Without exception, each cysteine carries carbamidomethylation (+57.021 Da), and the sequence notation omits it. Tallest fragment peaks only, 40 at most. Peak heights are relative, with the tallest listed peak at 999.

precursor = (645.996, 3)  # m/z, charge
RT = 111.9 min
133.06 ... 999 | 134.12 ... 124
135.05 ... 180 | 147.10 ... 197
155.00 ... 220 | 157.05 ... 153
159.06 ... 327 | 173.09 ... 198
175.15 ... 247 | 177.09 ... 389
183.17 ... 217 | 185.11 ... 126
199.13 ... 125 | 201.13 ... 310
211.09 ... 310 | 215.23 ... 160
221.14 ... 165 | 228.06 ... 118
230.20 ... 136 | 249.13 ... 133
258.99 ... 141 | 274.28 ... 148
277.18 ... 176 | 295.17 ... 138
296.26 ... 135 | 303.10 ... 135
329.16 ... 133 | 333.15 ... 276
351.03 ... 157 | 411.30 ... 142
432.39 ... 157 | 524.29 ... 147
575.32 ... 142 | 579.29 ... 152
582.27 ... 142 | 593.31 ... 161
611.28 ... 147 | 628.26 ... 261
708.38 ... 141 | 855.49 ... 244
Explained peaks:
147.10  y1
333.15  y3
579.29  y5
708.38  y6
855.49  y7
201.13  b2
411.30  b4
524.29  b5
173.09  a2
159.06  imm W
Rank 1: AELPLIEEWFEFVGEK
Certainty: 99%
Lower-ranked matches: n/a
Chemical formula: C93H134N18O27
Calculated monoisotopic mass: 1934.9666 Da
Explained intensity: 26%
Cleavages seen: 8 of 15
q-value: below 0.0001
From protein: Phosphoenolpyruvate carboxykinase [GTP] (pckG, A0QP32)
Position in protein: 573-588
Organism: Mycolicibacterium smegmatis
Order taken from the database: A1-E2, L3-P4, I6-W9, F12-V13, G14-E15

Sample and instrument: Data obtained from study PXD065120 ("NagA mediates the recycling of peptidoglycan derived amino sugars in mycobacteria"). The sample was prepared from Mycolicibacterium smegmatis. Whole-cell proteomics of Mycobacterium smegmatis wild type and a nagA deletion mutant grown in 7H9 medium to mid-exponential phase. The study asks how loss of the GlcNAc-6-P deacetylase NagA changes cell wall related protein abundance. Proteins were cut into peptides with trypsin. Mass spectrometer used: Orbitrap Fusion. The fragment scans are low resolution (about ±0.5 m/z).